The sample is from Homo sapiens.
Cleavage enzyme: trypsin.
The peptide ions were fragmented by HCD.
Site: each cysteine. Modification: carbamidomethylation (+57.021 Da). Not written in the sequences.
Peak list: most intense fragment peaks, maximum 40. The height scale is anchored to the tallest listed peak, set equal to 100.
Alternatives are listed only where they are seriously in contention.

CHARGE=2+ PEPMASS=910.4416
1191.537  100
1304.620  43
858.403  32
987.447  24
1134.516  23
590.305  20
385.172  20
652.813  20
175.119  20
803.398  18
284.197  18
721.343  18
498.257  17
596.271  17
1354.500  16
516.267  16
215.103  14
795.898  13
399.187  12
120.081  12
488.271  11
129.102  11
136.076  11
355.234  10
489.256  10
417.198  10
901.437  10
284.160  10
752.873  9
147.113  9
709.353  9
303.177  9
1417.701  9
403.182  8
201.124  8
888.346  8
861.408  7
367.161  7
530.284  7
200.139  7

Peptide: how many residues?
The peptide is 15 residues long.

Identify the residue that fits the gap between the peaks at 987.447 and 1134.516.
The gap comes to 147.069. The residue that fits is phenylalanine (F), residue mass 147.068.

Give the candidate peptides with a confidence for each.
VDTSLLGFEHMTWQR [high, 99%]

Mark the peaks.
ion	m/z
imm. F	120.081
y(1)	175.119
int(SL)	201.124
b(2)	215.103
int(LLG)	284.197
y(2)	303.177
b(4)-H2O	385.172
b(4)	403.182
int(DTSL)	417.198
a(5)	488.271
y(3)	489.256
b(5)-H2O	498.257
b(5)	516.267
y(4)	590.305
y(9)²⁺	596.271
y(10)²⁺	652.813
y(11)²⁺	709.353
y(5)	721.343
y(12)²⁺	752.873
y(13)²⁺	803.398
y(6)	858.403
p-H2O²⁺	901.437
y(7)	987.447
y(8)	1134.516
y(9)	1191.537
y(10)	1304.620
y(11)	1417.701

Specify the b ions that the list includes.
b2, b4 and b5.